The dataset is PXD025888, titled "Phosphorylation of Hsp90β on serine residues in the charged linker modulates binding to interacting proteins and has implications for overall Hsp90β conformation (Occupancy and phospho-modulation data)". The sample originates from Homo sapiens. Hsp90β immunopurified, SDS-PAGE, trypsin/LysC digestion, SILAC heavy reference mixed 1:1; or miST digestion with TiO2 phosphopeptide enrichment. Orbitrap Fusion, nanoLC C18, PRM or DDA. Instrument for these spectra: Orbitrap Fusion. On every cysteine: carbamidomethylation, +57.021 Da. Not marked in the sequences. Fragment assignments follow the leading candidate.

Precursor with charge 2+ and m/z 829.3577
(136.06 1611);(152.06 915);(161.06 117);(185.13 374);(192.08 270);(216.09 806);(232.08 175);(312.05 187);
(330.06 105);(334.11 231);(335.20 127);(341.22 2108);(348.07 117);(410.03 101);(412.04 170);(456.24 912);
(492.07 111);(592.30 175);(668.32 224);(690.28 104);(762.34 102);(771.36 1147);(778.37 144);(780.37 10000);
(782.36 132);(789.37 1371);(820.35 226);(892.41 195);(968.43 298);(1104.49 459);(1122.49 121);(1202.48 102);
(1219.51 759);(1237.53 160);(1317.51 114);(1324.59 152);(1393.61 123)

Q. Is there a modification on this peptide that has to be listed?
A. The answer is yes: a heavy SILAC label on R1, phosphorylation on S2 and a heavy SILAC label on R14.

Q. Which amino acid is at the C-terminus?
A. Arginine, R.

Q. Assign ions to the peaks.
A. 185.13 [y1], 341.22 [y3], 456.24 [y4], 668.32 [y6], 782.36 [y7], 968.43 [y9], 1324.59 [y12], 334.11 [b2], 690.28 [b5], 1202.48 [b10], 1317.51 [b11], 1393.61 [y13-H3PO4], 335.20 [b3-H3PO4], 592.30 [b5-H3PO4], 778.37 [b7-H3PO4], 892.41 [b8-H3PO4], 1104.49 [b10-H3PO4], 1219.51 [b11-H3PO4], 780.37 [prec-H3PO4 2+], 820.35 [prec-H2O 2+]

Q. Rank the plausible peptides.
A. R[Label:13C(6)15N(4)]S[Phospho]VQEGENPDDGVR[Label:13C(6)15N(4)], high, 99%

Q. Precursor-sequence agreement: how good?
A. A theoretical m/z of 829.3577 puts the error at 0.0 ppm.

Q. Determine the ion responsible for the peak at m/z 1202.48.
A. Peak m/z 1202.48 -> b10: the first 10 residues (RSVQEGENPD), charge 1+.

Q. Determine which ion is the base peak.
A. That's prec-H3PO4 2+ at m/z 780.37, in other words the whole peptide after loss of phosphoric acid.

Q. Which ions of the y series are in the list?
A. y1, y3, y4, y6, y7, y9 and y12.